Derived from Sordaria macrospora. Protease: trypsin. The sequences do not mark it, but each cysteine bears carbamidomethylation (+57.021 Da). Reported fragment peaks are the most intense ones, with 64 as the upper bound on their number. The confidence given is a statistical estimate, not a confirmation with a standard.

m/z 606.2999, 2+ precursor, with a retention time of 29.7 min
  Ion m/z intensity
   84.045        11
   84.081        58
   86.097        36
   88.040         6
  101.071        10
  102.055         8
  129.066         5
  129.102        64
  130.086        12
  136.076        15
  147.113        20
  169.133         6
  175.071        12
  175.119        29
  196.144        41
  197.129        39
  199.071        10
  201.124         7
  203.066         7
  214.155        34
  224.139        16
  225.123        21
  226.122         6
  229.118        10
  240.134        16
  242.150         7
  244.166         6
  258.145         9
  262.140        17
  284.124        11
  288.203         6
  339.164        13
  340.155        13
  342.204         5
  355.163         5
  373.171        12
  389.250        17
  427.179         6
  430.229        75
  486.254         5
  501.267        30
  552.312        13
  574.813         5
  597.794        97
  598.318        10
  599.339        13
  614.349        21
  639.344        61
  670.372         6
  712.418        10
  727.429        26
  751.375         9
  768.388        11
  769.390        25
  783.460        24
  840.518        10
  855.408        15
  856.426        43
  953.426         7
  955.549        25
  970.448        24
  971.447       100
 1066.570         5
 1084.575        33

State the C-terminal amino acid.
Arginine (R).

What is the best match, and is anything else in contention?
QLDSESYTLR 0.99

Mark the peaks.
639.344  y5
86.097  imm L/I
214.155  a2
175.119  y1
970.448  y8
225.123  b2-NH3
389.250  y3
224.139  b2-H2O
136.076  imm Y
339.164  b3-H2O
552.312  y4
84.045  imm E-H2O
768.388  y6
101.071  a1
102.055  imm E
953.426  y8-NH3
242.150  b2
288.203  y2
427.179  b4-NH3
88.040  imm D

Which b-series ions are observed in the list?
b2.

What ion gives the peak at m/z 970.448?
The ion observed at m/z 970.448 is y8. It represents the last 8 residues (DSESYTLR), charge 1+.

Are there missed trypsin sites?
None were missed.